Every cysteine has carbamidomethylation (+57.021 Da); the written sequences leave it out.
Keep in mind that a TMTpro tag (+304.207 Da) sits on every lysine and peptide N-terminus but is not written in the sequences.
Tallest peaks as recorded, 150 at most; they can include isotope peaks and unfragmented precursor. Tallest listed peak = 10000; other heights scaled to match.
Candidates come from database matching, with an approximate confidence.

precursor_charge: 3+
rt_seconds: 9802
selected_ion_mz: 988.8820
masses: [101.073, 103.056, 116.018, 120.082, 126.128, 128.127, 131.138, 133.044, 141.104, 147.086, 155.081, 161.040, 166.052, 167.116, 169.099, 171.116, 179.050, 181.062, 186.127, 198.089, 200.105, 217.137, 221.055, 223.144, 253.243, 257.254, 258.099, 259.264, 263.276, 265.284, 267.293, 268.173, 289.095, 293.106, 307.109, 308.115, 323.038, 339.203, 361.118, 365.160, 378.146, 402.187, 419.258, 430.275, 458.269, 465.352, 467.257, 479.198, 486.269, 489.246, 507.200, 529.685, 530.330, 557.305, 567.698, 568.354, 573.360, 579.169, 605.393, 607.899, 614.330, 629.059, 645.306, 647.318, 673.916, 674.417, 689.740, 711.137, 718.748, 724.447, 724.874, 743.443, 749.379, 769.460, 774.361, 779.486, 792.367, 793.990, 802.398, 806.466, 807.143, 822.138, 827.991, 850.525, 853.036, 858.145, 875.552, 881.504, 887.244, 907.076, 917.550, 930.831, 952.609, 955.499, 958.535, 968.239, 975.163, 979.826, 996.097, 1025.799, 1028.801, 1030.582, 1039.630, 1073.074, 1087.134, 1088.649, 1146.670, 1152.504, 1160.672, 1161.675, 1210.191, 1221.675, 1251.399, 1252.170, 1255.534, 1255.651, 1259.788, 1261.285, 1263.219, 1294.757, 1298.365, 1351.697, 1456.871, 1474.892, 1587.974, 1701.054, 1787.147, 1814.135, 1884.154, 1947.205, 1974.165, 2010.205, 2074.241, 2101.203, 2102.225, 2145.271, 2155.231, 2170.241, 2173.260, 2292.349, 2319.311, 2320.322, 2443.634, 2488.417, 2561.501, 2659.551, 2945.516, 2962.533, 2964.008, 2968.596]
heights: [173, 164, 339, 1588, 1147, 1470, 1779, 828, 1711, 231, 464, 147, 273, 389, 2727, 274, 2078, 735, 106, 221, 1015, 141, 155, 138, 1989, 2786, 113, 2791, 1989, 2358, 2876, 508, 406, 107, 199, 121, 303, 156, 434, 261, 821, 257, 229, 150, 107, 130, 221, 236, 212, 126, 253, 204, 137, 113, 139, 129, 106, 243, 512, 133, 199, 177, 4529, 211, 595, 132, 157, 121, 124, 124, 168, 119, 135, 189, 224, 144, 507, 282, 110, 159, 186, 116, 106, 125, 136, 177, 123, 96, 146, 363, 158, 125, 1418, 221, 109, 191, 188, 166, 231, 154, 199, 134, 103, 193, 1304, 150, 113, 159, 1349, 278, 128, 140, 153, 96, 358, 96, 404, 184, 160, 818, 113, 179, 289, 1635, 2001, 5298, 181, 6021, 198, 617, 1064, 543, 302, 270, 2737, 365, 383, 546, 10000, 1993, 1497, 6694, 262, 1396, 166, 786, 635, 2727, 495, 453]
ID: NTKPPLSQLLICQAFPAVAQC
Conf.: 99%
Theoretical neutral mass: 2963.6222 Da
Cleavages seen: 16 of 20
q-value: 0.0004
Measured neutral mass: 2963.624 Da
Order not fixed by the main ion series: T2-K3, P4-L6, P16-A17
Marked peaks: immonium F = 120.082; reporter ion = 126.128; reporter ion = 128.127; reporter ion = 131.138; immonium C(cam) = 133.044; y1 = 179.050; y2-H2O = 289.095; y2 = 307.109; internal PAVA = 339.203; y3-NH3 = 361.118; y3 = 378.146; b1 = 419.258; internal PAVAQ = 467.257; internal CQAF = 507.200; y6 = 645.306; b7++ = 673.916; b7++ 13C = 674.417; y7 = 792.367; b3 = 952.609; b14++ = 1087.134; b15++ = 1160.672; b6 = 1259.788; b8-H2O = 1456.871; b8 = 1474.892; b9 = 1587.974; b10 = 1701.054; b11 = 1814.135; b12 = 1974.165; a13 = 2074.241; b13 = 2102.225; a14 = 2145.271; b14-H2O = 2155.231; b14 = 2173.260; a15 = 2292.349; b15 = 2320.322; b17 = 2488.417

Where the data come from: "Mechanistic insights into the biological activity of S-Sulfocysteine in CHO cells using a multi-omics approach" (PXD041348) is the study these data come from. Origin (species): Cricetulus griseus. Sample conditions: run type: fraction series; strain: CHO-K1 GS; material: cells; extract: tryptic peptides, high pH reversed-phase fraction; fraction: fraction 4. Digest: trypsin. The data come from timsTOF Pro.